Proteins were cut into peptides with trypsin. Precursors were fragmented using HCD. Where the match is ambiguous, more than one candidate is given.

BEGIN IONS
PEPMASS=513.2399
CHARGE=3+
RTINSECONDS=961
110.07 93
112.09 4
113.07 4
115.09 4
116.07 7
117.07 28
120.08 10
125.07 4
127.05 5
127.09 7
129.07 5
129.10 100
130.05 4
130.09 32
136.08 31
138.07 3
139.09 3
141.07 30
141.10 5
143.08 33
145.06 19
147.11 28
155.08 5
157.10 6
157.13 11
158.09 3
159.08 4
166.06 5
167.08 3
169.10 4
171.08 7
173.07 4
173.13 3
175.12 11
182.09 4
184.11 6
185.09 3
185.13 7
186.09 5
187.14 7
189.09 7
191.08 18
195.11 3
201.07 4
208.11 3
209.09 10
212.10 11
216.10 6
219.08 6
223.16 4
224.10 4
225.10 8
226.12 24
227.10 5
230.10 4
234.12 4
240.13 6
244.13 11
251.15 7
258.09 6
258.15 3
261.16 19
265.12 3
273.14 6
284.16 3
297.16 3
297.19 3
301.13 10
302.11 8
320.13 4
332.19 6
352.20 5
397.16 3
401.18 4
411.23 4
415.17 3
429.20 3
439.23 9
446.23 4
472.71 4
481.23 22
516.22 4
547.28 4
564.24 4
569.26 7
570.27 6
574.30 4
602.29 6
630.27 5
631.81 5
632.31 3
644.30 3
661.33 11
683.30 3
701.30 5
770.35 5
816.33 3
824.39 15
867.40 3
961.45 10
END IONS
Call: GSMSTIHYNTNANK
Estimated confidence: 0.99
PTMs: none
Molecular formula: C63H100N20O23S
Intensity explained: 52%
Ion assignments: 110.07 = imm. H, 117.07 = a2, 127.05 = b2-H2O, 129.10 = y1-H2O, 130.09 = y1-NH3, 136.08 = imm. Y, 145.06 = b2, 147.11 = y1, 244.13 = y2-NH3, 258.09 = b3-H2O, 261.16 = y2, 302.11 = internal-MST-H2O, 320.13 = internal-MST, 332.19 = y3, 352.20 = internal-TIH, 401.18 = internal-NTNA, 415.17 = internal-HYN, 439.23 = internal-STIH, 446.23 = y4, 472.71 = y8-NH3++, 481.23 = y8++, 547.28 = y5, 631.81 = y11++, 644.30 = y6-NH3, 661.33 = y6, 824.39 = y7, 961.45 = y8